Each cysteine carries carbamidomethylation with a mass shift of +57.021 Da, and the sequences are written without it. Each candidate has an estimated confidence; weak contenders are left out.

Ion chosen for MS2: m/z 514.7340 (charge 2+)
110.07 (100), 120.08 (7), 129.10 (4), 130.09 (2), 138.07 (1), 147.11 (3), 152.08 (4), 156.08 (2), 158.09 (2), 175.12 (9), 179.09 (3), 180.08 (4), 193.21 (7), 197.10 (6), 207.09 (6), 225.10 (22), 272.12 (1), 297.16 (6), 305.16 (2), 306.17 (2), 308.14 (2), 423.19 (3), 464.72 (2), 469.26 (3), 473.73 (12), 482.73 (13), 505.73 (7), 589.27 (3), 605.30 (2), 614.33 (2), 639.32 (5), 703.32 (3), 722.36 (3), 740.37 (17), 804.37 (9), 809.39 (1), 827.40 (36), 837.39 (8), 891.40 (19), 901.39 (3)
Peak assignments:
H immonium	110.07
F immonium	120.08
y1-17	158.09
y1	175.12
a2	197.10
b2-18	207.09
b2	225.10
y2-17	305.16
b3-18	308.14
y3	469.26
p-64^2+	482.73
p-18^2+	505.73
y5-64	639.32
y5	703.32
y6-64	740.37
y6	804.37
y7-64	827.40
y7	891.40
Proposed peptide: HSTSM[Oxidation]FFR (near certain, 99%)
Modifications: oxidation on M5; Calculated mass: 1027.4546 Da; Explained intensity: 77%; Bond coverage: 5 of 7; Source protein: Macrophage colony-stimulating factor 1 receptor (CSF1R, P07333)

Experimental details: The sample was taken from Homo sapiens. Sample conditions: extract: depleted plasma, basic reversed-phase peptide fraction; fraction: 8. Cleavage enzyme: trypsin. Fragmentation: HCD.